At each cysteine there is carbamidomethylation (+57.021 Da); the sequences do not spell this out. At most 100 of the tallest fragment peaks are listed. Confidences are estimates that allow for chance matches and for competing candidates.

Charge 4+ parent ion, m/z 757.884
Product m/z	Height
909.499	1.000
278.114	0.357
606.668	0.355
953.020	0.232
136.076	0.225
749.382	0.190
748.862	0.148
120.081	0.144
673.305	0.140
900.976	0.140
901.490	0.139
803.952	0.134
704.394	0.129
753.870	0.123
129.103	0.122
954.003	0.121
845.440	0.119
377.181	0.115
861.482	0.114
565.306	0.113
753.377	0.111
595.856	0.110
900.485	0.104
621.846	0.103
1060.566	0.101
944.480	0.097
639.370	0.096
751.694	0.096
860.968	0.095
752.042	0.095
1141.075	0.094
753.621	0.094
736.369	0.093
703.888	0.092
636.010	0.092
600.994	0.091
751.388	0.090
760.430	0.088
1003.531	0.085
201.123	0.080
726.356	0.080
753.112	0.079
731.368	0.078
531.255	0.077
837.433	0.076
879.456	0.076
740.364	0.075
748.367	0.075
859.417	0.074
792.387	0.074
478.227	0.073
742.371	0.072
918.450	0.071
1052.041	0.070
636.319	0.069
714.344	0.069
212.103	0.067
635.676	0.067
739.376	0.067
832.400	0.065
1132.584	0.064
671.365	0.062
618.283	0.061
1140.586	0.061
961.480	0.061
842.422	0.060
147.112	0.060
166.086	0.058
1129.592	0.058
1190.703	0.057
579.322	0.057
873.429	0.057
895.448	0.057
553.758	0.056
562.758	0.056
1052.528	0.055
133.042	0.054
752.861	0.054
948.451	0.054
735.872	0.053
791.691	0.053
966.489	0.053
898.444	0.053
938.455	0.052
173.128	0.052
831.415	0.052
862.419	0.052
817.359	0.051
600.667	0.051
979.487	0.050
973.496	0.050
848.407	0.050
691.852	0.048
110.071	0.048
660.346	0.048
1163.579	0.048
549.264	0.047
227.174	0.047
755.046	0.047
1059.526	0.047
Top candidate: YNVTASICNTSPNSLESPGLEQIRLHK (high, 99%)
Formula: C129H210N38O44S; Calculated monoisotopic mass: 3027.5084 Da; Matched intensity: 54%
Marked peaks:
ion	m/z
y16^2+	909.499
b2	278.114
y16^3+	606.668
y17^2+	953.020
immonium Y	136.076
b7	749.382
y16-NH3^2+	900.976
y14^2+	803.952
y12^2+ iso1	704.394
p-NH3^4+ iso1	753.870
y1-H2O	129.103
b3	377.181
p-H2O^4+	753.377
y10^2+	595.856
y16-H2O^2+	900.485
y19^2+	1060.566
y11^2+	639.370
y15^2+	860.968
p-NH3^4+	753.621
y12^2+	703.888
y17^3+ iso1	636.010
y13^2+	760.430
y18^2+	1003.531
internal VT	201.123
b7-H2O	731.368
b5-H2O	531.255
b4	478.227
y19-NH3^2+	1052.041
internal PN	212.103
y17^3+	635.676
b6-H2O	618.283
y20^2+	1140.586
b26^3+	961.480
y1	147.112
y10	1190.703
immonium C(cam)	133.042
internal VT-CO	173.128
immonium H	110.071
b5	549.264

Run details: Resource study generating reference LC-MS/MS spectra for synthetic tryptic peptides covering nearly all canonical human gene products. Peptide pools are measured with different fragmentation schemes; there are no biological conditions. Recorded for this sample: run type: standard. Note that fragmentation was by HCD. Sample: chemically synthesised peptides.